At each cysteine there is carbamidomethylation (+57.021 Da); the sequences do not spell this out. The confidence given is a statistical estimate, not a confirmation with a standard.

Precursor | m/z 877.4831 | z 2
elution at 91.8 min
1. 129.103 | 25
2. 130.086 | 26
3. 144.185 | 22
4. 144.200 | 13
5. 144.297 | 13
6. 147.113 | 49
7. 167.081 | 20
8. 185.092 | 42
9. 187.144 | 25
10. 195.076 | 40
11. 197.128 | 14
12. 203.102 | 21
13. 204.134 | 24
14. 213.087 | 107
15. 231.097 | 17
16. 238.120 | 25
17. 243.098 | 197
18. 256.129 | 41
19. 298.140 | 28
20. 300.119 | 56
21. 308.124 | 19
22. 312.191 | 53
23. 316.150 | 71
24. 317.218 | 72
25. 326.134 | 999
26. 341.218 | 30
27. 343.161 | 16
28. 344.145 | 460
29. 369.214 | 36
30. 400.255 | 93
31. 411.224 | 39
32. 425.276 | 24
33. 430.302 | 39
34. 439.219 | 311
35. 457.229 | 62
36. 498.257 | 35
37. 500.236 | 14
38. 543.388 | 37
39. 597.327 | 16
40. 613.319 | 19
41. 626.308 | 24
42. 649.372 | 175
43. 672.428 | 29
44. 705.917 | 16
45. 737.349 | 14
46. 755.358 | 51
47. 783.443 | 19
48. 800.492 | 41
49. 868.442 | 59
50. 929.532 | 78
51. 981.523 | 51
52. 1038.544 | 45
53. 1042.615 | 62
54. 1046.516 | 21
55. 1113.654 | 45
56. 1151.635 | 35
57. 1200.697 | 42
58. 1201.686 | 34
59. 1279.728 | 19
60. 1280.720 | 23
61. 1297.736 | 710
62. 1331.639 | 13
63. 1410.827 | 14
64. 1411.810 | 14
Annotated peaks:
y1 +K 147.11
y3 +GI 317.22
y4 +L 430.30
y5 +L 543.39
y6 +E 672.43
y7 +Q 800.49
y8 +E 929.53
y9 +I 1042.62
y10 +A 1113.65
y12 +PS 1297.74
y12²⁺ 649.37
y13 +L 1410.83
y13²⁺ 705.92
b2 +[+42.0106]-AE 243.10
b3 +T 344.15
b4 +L 457.23
y1-H2O 129.10
y1-NH3 130.09
y12-H2O 1279.73
y12-NH3 1280.72
b3-H2O 326.13
b4-H2O 439.22
a3 316.15
int PS-H2O 167.08
int PS 185.09
int ET-CO 203.10
int ET-H2O 213.09
int ET 231.10
int PSA-H2O 238.12
int PSA 256.13
int TLP 312.19
int LPSA 369.21
int PSAIE 498.26
int IEQE 500.24
Putative peptide: [+42.0106]-AETLPSAIEQELLGIK, probability 99%
Modified residues: acetylation on the N-terminus; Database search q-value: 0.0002; Protein match: Ubiquitin carboxyl-terminal hydrolase MINDY (PSYICH_LOCUS14939, A0A9P0DB88); Observed mass: 1752.952 Da

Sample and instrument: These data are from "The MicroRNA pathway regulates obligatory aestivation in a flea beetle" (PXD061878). Biological source: Psylliodes chrysocephalus. Sample conditions: material: whole body, adult females (pool of 4). Protease used: trypsin. Peptides were fragmented with HCD and the spectra were recorded on Q Exactive.